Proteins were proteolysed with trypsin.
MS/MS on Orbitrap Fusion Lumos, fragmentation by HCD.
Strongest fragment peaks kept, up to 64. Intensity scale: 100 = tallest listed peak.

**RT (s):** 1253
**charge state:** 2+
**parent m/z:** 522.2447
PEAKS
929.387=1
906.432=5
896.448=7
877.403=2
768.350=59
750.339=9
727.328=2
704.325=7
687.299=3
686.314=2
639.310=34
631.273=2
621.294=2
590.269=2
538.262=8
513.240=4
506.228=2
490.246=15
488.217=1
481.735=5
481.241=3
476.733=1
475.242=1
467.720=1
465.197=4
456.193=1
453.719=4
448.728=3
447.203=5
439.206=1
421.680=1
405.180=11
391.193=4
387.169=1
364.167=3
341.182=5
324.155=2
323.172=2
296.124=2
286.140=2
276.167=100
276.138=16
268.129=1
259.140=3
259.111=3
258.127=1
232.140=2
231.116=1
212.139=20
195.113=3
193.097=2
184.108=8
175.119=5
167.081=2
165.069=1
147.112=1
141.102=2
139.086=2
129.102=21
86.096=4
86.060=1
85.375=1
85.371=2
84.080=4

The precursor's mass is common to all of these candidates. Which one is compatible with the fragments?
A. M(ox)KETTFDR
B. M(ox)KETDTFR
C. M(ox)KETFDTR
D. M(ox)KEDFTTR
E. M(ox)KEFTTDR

C: M(ox)KETFDTR.

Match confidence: very high
Fragment assignments: 276.167 -> y2+, 768.350 -> y6+, 639.310 -> y5+, 212.139 -> b2-CH4SO+, 276.138 -> b2+, 490.246 -> precursor-CH4SO++, 405.180 -> b3+, 750.339 -> y6-H2O+, 538.262 -> y4+, 896.448 -> y7+, 704.325 -> b6-CH4SO+, 175.119 -> y1+, 341.182 -> b3-CH4SO+, 513.240 -> precursor-H2O++, 391.193 -> y3+, 465.197 -> internal-TFDT, 84.080 -> Imm-K-NH3, 448.728 -> y7++, 259.111 -> b2-NH3+, 259.140 -> y2-NH3+, 621.294 -> y5-H2O+, 506.228 -> b4+, 387.169 -> b3-H2O+, 258.127 -> b2-H2O+, 488.217 -> b4-H2O+
Apparently also in the isolation window: ISDHDNWR, charge 2, m/z 521.74; its peaks: 475.242 -> y3+, 590.269 -> y4+, 727.328 -> y5+, 929.387 -> y7+